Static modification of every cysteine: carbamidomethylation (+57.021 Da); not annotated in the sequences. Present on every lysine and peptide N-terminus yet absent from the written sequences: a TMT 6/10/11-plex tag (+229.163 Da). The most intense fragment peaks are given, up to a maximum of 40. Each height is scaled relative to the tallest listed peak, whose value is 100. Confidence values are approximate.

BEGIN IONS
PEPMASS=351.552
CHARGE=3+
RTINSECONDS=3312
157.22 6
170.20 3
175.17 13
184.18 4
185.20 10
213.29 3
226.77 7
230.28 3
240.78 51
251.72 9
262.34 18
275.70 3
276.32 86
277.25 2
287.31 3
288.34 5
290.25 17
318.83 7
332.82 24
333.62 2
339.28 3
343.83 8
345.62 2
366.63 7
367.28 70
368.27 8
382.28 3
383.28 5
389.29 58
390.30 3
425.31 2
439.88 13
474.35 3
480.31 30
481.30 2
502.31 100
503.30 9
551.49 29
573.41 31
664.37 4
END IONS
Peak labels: y_1 (175.17), y_2 (288.34), y_4 (474.35), y_5 (573.41), y_5²⁺ (287.31), y_6²⁺ (343.83), b_1 (367.28), b_1²⁺ (184.18), b_2 (480.31), b_2²⁺ (240.78), b_3²⁺ (290.25), b_5²⁺ (383.28), b_6²⁺ (439.88), y_1-H2O (157.22), a_1 (339.28), a_3 (551.49), b_1 iso1 (368.27), b_2 iso1 (481.30)
Rank 1: HLVADLR - 0.95
Modifications: only the fixed ones
Calculated mass: 1051.6341 Da
Share of listed intensity explained: 45%
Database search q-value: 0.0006
Species: Paratrimastix pyriformis

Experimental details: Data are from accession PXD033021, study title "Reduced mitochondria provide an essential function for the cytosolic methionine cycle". Organism(s): Paratrimastix pyriformis. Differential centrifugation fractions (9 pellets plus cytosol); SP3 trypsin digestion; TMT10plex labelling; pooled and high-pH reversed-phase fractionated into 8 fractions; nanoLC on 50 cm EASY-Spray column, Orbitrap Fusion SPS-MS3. Recorded for this sample: material: cells; tmt channels: differential centrifugation subcellular fractions (LOPIT). Protein digestion was performed with trypsin. Acquired on Orbitrap Fusion with CID. Expect fragment mass errors of up to 0.5 m/z.